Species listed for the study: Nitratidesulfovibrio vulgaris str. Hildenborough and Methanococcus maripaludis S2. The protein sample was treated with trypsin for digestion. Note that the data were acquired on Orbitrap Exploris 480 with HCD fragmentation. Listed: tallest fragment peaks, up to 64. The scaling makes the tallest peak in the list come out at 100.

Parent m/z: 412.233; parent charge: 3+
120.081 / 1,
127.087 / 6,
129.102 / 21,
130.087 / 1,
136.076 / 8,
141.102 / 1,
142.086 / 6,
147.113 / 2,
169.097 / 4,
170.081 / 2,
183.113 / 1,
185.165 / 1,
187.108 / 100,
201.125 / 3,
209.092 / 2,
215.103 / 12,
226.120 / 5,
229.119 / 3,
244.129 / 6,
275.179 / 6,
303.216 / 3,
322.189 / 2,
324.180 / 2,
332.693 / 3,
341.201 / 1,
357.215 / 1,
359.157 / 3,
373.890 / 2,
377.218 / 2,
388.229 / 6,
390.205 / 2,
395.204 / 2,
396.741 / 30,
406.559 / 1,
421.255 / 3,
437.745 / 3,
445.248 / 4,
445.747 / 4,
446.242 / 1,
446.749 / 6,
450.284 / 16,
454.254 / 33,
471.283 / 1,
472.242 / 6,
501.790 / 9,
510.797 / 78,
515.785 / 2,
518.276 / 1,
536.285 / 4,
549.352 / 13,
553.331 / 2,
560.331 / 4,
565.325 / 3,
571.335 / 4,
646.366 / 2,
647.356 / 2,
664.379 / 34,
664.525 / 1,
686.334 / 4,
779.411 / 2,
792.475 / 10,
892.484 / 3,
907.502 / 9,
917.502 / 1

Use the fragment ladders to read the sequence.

With m/z 412.233 and charge 3+, the precursor has a neutral mass of 1233.677 Da.

y ladder from the C-terminus, baseline water + proton = 19.018:
y1 147.113: +128.095 = K
y2 303.216: +156.103 = R
y3 450.284: +147.068 = F
y4 549.352: +99.068 = V
y5 664.379: +115.027 = D
y6 792.475: +128.096 = K
y7 907.502: +115.027 = D
Whole peptide (MH+) minus the last y ion: 327.18 = a gap, not read here

The b-ion series, read from the N-terminus, with a start of 1.007 (one proton):
b2 215.103: +214.096 = a gap that may be D + V (this step gives no order)
b? 686.334: +471.231 = a gap, not read here

b 215.103 plus y 907.502 differs from the neutral mass plus two protons by 113.09 = L/I

That gives [214.096 Da]LDKDVFRK; these steps do not settle the rest. Mass does not tell L from I, so L stands for either.

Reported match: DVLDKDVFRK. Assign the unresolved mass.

- DV: calculated 214.095, observed 214.096
Peptide mass: 1233.672 Da (calculated).

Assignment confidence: 99%
Peak assignments:
  147.113 y1
  303.216 y2
  450.284 y3
  549.352 y4
  275.179 y4++
  664.379 y5
  332.693 y5++
  792.475 y6
  396.741 y6++
  907.502 y7
  454.254 y7++
  510.797 y8++
  560.331 y9++
  373.890 y9+++
  215.103 b2
  686.334 b6
  129.102 y1-H2O
  130.087 y1-NH3
  646.366 y5-H2O
  647.356 y5-NH3
  324.180 y5-NH3++
  388.229 y6-NH3++
  445.248 y7-H2O++
  501.790 y8-H2O++
  187.108 a2
  406.559 prec-NH3+++
  201.125 internal LD-CO
  229.119 internal LD
  244.129 internal DK
  357.215 internal LDK
  359.157 internal DKD
  472.242 internal LDKD
  518.276 internal DVFR
  120.081 F immonium
  445.747 y7-H2O++ iso1